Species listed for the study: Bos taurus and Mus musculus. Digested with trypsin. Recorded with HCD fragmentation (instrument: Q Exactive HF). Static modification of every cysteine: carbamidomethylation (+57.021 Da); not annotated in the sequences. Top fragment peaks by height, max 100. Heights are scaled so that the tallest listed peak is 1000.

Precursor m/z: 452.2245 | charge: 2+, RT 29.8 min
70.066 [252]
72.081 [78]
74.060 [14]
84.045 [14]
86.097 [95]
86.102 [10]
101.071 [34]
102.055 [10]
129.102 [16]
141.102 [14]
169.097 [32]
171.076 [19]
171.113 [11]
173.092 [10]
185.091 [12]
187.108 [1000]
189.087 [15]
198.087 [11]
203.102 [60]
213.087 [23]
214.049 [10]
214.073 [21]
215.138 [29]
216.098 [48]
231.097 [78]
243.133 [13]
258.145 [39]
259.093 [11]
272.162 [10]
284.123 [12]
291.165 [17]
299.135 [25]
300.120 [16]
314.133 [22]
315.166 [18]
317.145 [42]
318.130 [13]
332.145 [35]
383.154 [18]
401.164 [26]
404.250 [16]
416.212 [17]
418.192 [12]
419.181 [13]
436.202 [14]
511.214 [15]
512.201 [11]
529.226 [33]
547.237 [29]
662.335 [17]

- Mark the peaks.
  187.108 y2+
70.066 imm P
72.081 imm V
231.097 b2+
203.102 a2+
216.098 internal SQ
317.145 internal TSQ
258.145 y3+
332.145 b3+
101.071 imm Q
529.226 b5-H2O+
169.097 y2-H2O+
547.237 b5+
401.164 b4-H2O+
299.135 internal TSQ-H2O
213.087 b2-H2O+
314.133 b3-H2O+
171.076 internal TS-H2O
315.166 internal SQV
416.212 internal TSQV
300.120 internal ETS-H2O
189.087 internal TS
84.045 imm E-H2O
74.060 a1+
318.130 internal ETS
419.181 b4+
171.113 internal VA
198.087 internal SQ-H2O
102.055 imm E

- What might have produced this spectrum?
  1) TETSQVAPA | 99%

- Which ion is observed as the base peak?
  The peak at m/z 187.108 comes from y2+, that is, the last 2 residues (PA), charge 1+.

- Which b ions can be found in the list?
  b2, b3, b4 and b5.

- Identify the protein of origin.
  Rhodopsin (RHO, P02699, Bos taurus), residues 340 to 348; the same sequence is also encoded elsewhere (other genes: 1).

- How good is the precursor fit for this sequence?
  Referenced to the computed m/z of 452.2245, the error is -0.1 ppm.